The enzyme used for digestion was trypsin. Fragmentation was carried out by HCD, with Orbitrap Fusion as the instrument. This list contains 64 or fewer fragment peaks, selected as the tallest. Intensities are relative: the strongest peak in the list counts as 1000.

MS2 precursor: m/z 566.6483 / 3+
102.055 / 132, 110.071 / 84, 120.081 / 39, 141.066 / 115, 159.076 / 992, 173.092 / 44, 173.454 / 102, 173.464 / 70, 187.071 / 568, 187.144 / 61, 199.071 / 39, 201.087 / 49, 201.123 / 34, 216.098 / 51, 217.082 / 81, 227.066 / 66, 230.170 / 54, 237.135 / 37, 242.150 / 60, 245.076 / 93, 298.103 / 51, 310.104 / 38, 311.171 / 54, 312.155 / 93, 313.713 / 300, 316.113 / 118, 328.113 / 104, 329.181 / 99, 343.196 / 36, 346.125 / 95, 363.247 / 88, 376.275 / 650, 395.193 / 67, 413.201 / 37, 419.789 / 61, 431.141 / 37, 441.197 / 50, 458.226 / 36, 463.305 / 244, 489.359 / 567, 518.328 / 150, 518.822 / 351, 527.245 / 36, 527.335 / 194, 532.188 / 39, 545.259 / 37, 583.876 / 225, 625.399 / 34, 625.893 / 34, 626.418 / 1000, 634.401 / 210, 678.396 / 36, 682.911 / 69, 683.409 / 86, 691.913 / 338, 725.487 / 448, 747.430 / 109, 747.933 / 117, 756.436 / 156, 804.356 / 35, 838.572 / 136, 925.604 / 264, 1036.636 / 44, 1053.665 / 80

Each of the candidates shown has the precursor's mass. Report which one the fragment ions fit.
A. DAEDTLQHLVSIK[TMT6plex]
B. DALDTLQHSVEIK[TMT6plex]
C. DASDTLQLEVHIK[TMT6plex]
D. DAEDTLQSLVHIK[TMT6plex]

It's D: DAEDTLQSLVHIK[TMT6plex]. Matched fragment ions of the b and y series: 14 for A, 4 for B, 8 for C and 20 for D.

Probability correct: 0.99
Fragment annotation: 626.418 = y3; 159.076 = a2; 376.275 = y1; 187.071 = b2; 489.359 = y2; 725.487 = y4; 518.822 = y7-NH3²⁺; 691.913 = y10²⁺; 313.713 = y3²⁺; 925.604 = y6; 463.305 = y6²⁺; 583.876 = y8²⁺; 634.401 = y9²⁺; 527.335 = y7²⁺; 756.436 = y11²⁺; 518.328 = y7-H2O²⁺; 838.572 = y5; 102.055 = imm E; 316.113 = b3; 747.933 = y11-H2O²⁺ iso1; 747.430 = y11-H2O²⁺; 328.113 = int EDT-H2O; 329.181 = int LQS; 346.125 = int EDT; 245.076 = int ED; 363.247 = y4²⁺; 683.409 = y10-H2O²⁺ iso1; 110.071 = imm H; 217.082 = int DT; 1053.665 = y7; 682.911 = y10-H2O²⁺; 227.066 = int ED-H2O; 419.789 = y5²⁺; 242.150 = int LQ; 230.170 = intact tag; 311.171 = int LQS-H2O; 216.098 = int QS; 298.103 = b3-H2O; 201.087 = int AE; 1036.636 = y7-NH3; 173.092 = int AE-CO; 199.071 = int DT-H2O; 532.188 = b5; 237.135 = int VH; 431.141 = b4; 458.226 = int DTLQ; 343.196 = int TLQ; 625.893 = y9-NH3²⁺; 625.399 = y9-H2O²⁺; 201.123 = int SL